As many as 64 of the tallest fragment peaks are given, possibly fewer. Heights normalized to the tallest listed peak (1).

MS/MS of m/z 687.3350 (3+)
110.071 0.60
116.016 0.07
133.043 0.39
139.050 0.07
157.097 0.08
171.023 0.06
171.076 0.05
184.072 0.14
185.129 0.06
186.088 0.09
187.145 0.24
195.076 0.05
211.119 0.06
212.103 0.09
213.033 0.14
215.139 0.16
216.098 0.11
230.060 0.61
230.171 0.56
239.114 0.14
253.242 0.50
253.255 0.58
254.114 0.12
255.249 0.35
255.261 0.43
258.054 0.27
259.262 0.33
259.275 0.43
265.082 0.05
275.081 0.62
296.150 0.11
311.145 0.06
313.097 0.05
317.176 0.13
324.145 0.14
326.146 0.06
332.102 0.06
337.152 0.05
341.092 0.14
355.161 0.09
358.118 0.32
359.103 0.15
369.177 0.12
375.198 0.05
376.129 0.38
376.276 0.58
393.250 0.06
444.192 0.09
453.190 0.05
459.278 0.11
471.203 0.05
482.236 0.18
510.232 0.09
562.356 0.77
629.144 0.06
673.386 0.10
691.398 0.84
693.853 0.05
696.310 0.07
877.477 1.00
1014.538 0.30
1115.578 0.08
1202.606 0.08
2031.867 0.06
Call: C(+57.02)NTLANPSSTHWEWK(+229.16) - 99%
PTMs: carbamidomethylation on C1 and a TMT 6/10/11-plex tag on K15
Elemental formula: C88[13C]4H135N24[15N]O27S
Calculated mass: 2058.9784 Da
Explained intensity: 62%
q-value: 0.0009
From protein: Hemicentin (MGAL_10B047027, A0A8B6FU41)
Residues: 2554-2568
Species: Mytilus galloprovincialis
Neutral mass: 2058.983 Da
Residues whose order the peaks leave open: C1-N2, L4-N6, P7-S8
Annotated peaks: 110.071 imm. H; 133.043 a1; 185.129 int LA; 186.088 int AN; 187.145 int TL-CO; 211.119 int TH-CO; 212.103 int NP; 215.139 int TL; 216.098 int NT; 230.171 cleaved tag; 239.114 int TH; 258.054 b2-NH3; 275.081 b2; 296.150 int HW-CO; 324.145 int HW; 326.146 int STH; 358.118 b3-H2O; 359.103 b3-NH3; 376.129 b3; 376.276 y1; 453.190 int HWE; 471.203 b4-H2O; 510.232 int PSSTH; 562.356 y2; 673.386 y3-H2O; 691.398 y3; 693.853 y9++; 696.310 int PSSTHW; 877.477 y4; 1014.538 y5; 1115.578 y6; 1202.606 y7

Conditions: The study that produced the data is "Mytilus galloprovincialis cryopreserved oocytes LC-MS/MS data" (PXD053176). Source species: Mytilus galloprovincialis. Conditions of this sample: material: oocytes; multiplexed conditions: seawater control, DMSO 1.5 M, ethylene glycol 1.5 M, each cryoprotectant with flash freezing or monitored slow freezing; fraction: 6. The peptides come from proteins digested with trypsin. Acquisition instrument: LTQ Orbitrap Elite.